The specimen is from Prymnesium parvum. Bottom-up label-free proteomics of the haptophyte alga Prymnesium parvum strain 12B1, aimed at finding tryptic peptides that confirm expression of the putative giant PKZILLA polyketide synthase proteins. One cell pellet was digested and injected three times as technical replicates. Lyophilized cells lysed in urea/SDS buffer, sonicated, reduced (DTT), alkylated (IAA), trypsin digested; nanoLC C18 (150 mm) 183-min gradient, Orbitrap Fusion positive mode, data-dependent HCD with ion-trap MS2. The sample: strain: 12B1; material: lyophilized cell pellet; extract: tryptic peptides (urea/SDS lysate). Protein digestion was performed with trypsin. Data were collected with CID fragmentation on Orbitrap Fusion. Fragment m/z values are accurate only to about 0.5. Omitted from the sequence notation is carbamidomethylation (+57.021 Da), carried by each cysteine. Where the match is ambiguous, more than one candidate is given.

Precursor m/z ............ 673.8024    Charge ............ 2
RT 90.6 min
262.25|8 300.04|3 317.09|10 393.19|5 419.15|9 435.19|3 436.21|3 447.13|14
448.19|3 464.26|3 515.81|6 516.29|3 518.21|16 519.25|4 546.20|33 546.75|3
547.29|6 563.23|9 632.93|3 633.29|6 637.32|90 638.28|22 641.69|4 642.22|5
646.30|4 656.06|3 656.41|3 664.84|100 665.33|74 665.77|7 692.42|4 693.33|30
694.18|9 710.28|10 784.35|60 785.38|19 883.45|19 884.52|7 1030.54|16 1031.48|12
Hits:
  QGMFVM[+15.9949]PFMSR, probability 99%
Modified residues: oxidation on M6
Theoretical neutral mass: 1345.5981 Da
Cleavages seen: 6 of 10
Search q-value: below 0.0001
Protein: Photosystem II CP47 reaction center protein (psbB, Q2WEE6)
Position in protein: 36-46
Identified fragments: [(664.84, "precursor-H2O^2"), (637.32, "y_5"), (784.35, "y_6"), (546.20, "b_5-NH3"), (693.33, "b_6-NH3"), (638.28, "y_5 M+1"), (785.38, "y_6 M+1"), (883.45, "y_7"), (1030.54, "y_8"), (447.13, "b_4-NH3"), (1031.48, "y_8 M+1"), (710.28, "b_6"), (317.09, "b_3"), (694.18, "b_6-NH3 M+1"), (563.23, "b_5"), (262.25, "y_2"), (884.52, "y_7 M+1"), (515.81, "y_8^2"), (393.19, "y_3"), (692.42, "b_6-H2O"), (448.19, "b_4-NH3 M+1"), (464.26, "b_4"), (300.04, "b_3-NH3")]